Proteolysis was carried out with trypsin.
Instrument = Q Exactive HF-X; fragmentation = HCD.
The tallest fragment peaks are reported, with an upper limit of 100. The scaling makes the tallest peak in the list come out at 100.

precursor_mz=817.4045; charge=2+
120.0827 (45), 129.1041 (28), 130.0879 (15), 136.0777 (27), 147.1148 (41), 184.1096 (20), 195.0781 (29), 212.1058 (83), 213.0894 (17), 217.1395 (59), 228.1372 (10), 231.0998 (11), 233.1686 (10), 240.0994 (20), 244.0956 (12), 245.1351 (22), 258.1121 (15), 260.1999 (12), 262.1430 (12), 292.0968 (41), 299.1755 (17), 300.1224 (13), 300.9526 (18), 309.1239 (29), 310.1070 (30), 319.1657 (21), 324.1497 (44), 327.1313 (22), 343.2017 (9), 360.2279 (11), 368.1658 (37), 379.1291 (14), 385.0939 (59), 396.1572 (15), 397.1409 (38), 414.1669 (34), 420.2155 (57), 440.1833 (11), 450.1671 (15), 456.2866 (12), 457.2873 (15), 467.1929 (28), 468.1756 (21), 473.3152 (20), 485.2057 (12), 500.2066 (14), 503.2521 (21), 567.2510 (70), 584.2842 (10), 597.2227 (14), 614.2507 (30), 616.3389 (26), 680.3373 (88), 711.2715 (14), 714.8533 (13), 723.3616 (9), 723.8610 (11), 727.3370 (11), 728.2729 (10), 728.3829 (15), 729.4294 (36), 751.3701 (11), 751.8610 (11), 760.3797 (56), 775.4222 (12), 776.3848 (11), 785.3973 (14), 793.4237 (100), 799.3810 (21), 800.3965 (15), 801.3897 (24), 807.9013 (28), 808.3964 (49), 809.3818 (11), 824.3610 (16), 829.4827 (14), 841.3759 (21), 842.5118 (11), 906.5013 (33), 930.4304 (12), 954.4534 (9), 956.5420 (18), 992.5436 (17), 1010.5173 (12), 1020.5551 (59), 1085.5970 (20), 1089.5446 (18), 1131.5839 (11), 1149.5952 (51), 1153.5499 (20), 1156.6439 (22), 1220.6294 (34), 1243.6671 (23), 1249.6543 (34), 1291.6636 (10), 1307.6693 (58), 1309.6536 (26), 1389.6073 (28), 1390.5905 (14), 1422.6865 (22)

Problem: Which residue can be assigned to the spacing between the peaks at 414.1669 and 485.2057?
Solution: Spacing 71.0388 -> alanine (A), residue mass 71.0371.

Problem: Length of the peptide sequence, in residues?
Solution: A total of 15 residues.

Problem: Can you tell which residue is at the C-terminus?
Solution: Lysine, written K.

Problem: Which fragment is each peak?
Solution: 147.1148 y1 +K; 262.1430 y2 +D; 319.1657 y3 +G; 420.2155 y4 +T; 567.2510 y5 +M(ox); 680.3373 y6 +I; 793.4237 y7 +I; 906.5013 y8 +I; 1020.5551 y9 +N; 1149.5952 y10 +E; 1220.6294 y11 +A; 1307.6693 y12 +S; 1422.6865 y13 +D; 760.3797 y14++ +P; 212.1058 b2 +NP; 327.1313 b3 +D; 414.1669 b4 +S; 485.2057 b5 +A; 614.2507 b6 +E; 841.3759 b8 +NI; 129.1041 y1-H2O; 130.0879 y1-NH3; 503.2521 y5-CH4SO; 616.3389 y6-CH4SO; 842.5118 y8-CH4SO; 1085.5970 y10-CH4SO; 1131.5839 y10-H2O; 1243.6671 y12-CH4SO; 728.3829 y14-CH4SO++; 751.3701 y14-H2O++; 751.8610 y14-NH3++; 195.0781 b2-NH3; 309.1239 b3-H2O; 310.1070 b3-NH3; 396.1572 b4-H2O; 397.1409 b4-NH3; 467.1929 b5-H2O; 468.1756 b5-NH3; 597.2227 b6-NH3; 711.2715 b7-NH3; 184.1096 a2; 785.3973 prec-CH4SO++; 808.3964 prec-H2O++; 213.0894 int. PD; 228.1372 int. NI; 244.0956 int. EN; 300.1224 int. PDS; 500.2066 int. PDSAE

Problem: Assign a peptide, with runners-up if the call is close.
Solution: NPDSAENIIIM(ox)TGDK
Estimated confidence: confident, 99%

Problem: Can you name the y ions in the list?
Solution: y1, y2, y3, y4, y5, y6, y7, y8, y9, y10, y11, y12, y13 and y14.

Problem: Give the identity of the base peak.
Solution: m/z 793.4237 is assigned as y7, that is, the last 7 residues (IIMTGDK), charge 1+.